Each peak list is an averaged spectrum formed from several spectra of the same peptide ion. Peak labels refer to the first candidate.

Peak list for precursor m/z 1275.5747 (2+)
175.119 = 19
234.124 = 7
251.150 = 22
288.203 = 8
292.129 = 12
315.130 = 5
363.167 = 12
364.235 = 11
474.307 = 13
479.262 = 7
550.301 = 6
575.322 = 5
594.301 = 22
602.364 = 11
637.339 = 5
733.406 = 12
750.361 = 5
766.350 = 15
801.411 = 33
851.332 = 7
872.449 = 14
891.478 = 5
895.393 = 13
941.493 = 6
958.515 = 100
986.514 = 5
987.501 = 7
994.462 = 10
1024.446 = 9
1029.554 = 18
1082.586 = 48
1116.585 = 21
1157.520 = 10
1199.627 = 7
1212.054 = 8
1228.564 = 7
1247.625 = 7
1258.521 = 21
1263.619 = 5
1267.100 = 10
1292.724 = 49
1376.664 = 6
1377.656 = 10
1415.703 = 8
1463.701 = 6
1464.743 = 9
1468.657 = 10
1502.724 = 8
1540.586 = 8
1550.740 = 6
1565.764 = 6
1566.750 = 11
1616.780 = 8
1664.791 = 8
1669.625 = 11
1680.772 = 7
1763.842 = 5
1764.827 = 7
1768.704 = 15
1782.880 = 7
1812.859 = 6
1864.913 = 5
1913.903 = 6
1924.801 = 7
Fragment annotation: {"y1": 175.119, "y2": 288.203, "y4": 474.307, "y5": 602.364, "y6": 733.406, "y8": 958.515, "y9": 1029.554, "y10": 1116.585, "y11": 1247.625, "y12": 1376.664, "y13": 1463.701, "y14": 1550.740, "y15": 1664.791, "b3": 292.129, "b4": 363.167, "y8-17": 941.493}
Best match: SFGAM[Oxidation]QTFNSSEMSAPQMQSVLR (firm, 98%)
Modifications: oxidation on M5; Formula: C106H168N30O37S3; Monoisotopic mass: 2549.1349 Da; Bonds covered: 15 of 22; Source protein: Galactitol 1-phosphate 5-dehydrogenase (gatD, P0A9S3); Location: 203-225

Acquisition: The analysed material came from Escherichia coli. How were the ions fragmented? By HCD.